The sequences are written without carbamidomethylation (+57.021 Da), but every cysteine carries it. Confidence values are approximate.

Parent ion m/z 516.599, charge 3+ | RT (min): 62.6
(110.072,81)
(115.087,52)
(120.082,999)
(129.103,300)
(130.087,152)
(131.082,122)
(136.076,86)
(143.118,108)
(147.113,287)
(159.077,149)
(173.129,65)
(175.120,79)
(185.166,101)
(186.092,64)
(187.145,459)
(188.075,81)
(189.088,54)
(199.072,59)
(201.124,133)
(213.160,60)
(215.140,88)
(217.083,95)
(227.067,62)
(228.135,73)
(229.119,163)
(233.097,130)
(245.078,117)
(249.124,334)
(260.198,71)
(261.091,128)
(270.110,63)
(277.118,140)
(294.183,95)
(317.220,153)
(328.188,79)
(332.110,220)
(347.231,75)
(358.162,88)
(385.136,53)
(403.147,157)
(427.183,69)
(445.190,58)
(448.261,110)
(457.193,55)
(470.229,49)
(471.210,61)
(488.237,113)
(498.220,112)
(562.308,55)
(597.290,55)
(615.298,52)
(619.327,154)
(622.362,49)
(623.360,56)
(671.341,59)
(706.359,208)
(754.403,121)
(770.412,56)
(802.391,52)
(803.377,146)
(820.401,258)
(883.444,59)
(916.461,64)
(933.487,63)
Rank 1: ASEDLVINSGNMGIK
Match probability: 0.99
Close rivals: none
Mods: none; Elemental formula: C64H110N18O24S; Monoisotopic mass: 1546.7661 Da; Intensity explained: 40%; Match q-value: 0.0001
Peak labels: 129.10 is y1-H2O, 130.09 is y1-NH3, 131.08 is a2, 147.11 is y1, 159.08 is b2, 260.20 is y2, 270.11 is b3-H2O, 317.22 is y3, 328.19 is internal DLV, 332.11 is internal SED, 358.16 is internal EDL, 385.14 is b4-H2O, 403.15 is b4, 448.26 is y4, 498.22 is b5-H2O, 562.31 is y5, 597.29 is b6-H2O, 615.30 is b6, 619.33 is y6, 706.36 is y7, 802.39 is y8-H2O, 803.38 is y8-NH3, 820.40 is y8, 916.46 is y9-NH3, 933.49 is y9

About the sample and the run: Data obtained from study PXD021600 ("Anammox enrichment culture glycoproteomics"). The study covers Candidatus Kuenenia stuttgartensis and Candidatus Brocadia sapporoensis. Conditions of this sample: material: enrichment culture biomass. Digestion protease: trypsin. Run on Q Exactive, fragmented with HCD.